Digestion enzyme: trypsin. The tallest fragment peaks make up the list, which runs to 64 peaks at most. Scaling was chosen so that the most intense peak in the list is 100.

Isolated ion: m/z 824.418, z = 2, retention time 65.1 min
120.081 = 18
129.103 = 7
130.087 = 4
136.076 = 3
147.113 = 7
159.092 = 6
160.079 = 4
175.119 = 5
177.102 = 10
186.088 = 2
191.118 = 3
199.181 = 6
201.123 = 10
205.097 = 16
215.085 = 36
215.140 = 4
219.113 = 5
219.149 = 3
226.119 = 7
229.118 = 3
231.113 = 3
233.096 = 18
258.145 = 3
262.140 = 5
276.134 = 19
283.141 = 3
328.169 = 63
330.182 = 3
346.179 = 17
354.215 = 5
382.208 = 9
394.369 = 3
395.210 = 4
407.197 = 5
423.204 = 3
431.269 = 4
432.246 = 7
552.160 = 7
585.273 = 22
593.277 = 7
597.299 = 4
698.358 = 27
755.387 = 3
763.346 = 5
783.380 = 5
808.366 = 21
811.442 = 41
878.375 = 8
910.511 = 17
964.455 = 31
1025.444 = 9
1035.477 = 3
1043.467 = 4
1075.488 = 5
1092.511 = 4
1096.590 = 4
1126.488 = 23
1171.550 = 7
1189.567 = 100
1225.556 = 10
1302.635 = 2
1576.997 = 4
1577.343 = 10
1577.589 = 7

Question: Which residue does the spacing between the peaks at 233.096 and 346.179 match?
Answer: The match is leucine or isoleucine (L/I): gap 113.083, residue mass 113.084.

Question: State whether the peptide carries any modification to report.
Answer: No modification to report.

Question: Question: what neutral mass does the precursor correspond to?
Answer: Neutral mass = 2 × (m/z − 1.00728) = 1646.821 Da.

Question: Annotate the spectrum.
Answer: 129.10 [y1-H2O] | 130.09 [y1-NH3] | 147.11 [y1] | 159.09 [imm. W] | 186.09 [QG internal] | 215.09 [b2-H2O] | 215.14 [TI internal] | 226.12 [PQ internal] | 233.10 [b2] | 258.15 [y2-H2O] | 283.14 [PQG internal] | 328.17 [b3-H2O] | 346.18 [b3] | 382.21 [PQGV internal] | 407.20 [y3] | 593.28 [y4] | 597.30 [PQGVSQ internal] | 808.37 [y6] | 964.46 [y8] | 1075.49 [y9-NH3] | 1092.51 [y9] | 1171.55 [y10-H2O] | 1189.57 [y10]

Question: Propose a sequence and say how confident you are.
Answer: MTIIPQGVSQWMEK
Match confidence: 0.99
Other possibilities: none found

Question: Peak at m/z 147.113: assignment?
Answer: The annotation at m/z 147.113 is y1, which stands for the last residue (K), charge 1+.

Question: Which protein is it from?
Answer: Putative macroglobulin/complement (A0A3Q0KJ08), residues 901 to 914.

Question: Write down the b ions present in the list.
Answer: b2 and b3.

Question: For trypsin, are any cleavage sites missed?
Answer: None were missed.